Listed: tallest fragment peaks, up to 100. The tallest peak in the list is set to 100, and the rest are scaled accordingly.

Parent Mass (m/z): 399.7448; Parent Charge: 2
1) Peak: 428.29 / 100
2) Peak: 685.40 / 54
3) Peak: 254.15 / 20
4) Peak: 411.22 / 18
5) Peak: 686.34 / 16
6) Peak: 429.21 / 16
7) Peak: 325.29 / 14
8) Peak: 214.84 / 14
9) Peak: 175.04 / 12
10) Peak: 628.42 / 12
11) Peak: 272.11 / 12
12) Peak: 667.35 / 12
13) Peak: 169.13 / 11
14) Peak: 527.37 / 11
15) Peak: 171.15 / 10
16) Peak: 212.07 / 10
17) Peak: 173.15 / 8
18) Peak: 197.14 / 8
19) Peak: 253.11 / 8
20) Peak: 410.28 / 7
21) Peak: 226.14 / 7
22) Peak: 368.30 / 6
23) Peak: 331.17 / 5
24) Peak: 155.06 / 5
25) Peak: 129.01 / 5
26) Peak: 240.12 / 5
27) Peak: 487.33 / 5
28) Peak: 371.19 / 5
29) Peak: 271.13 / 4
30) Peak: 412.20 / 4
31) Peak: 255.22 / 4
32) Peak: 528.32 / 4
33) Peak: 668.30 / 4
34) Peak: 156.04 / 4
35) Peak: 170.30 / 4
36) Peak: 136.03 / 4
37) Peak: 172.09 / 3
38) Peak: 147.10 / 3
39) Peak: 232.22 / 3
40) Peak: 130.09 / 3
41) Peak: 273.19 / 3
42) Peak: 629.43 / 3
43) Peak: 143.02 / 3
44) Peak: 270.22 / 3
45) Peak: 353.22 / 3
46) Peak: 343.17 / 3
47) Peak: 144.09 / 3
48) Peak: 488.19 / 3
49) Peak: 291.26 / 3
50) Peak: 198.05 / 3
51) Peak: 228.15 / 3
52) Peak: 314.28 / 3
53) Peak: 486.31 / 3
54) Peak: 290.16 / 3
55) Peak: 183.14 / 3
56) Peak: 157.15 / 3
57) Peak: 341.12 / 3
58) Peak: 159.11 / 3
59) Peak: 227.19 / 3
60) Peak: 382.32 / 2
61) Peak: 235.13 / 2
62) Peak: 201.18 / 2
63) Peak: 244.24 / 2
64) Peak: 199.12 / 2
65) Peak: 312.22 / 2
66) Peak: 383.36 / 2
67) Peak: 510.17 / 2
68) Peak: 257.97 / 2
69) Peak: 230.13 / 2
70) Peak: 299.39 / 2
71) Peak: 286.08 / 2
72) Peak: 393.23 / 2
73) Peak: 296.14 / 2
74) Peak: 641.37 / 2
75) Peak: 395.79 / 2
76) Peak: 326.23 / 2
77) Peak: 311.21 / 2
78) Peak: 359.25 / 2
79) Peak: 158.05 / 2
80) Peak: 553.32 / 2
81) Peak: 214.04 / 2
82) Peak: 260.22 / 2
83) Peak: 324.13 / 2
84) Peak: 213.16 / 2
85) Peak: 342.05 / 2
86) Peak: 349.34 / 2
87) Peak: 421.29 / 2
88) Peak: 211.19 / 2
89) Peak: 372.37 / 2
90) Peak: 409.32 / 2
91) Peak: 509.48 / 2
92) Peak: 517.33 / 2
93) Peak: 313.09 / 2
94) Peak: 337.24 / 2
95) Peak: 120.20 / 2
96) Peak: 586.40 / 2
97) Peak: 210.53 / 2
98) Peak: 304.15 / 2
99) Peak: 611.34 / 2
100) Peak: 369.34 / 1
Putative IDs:
#1 ILSNVPR	moderate
#2 LLSGGVPR	very low
More than one sequence is compatible with the scan.
Precursor neutral mass: 797.475 Da
Annotation (top candidate): 175.04 [y1] | 254.15 [y2-18] | 272.11 [y2] | 296.14 [b3-18] | 314.28 [b3] | 371.19 [y3] | 372.37 [y3 isotope] | 410.28 [b4-18] | 411.22 [b4-17] | 412.20 [b4-17 isotope] | 428.29 [b4] | 429.21 [b4 isotope] | 527.37 [b5] | 528.32 [b5 isotope] | 667.35 [y6-18] | 685.40 [y6] | 686.34 [y6 isotope]

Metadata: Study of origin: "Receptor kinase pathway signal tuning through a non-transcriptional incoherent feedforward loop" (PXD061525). Biological source: Arabidopsis thaliana. Sample conditions: treatment: CLE45 peptide; material: roots; dose: 20 nM; time: 3 h treatment; extract: anti-GFP immunoprecipitate, gel lane 15-250 kDa. Enzyme: trypsin. Measurements were performed with Orbitrap Fusion as the instrument. MS2 resolution: low (0.5 m/z tolerance).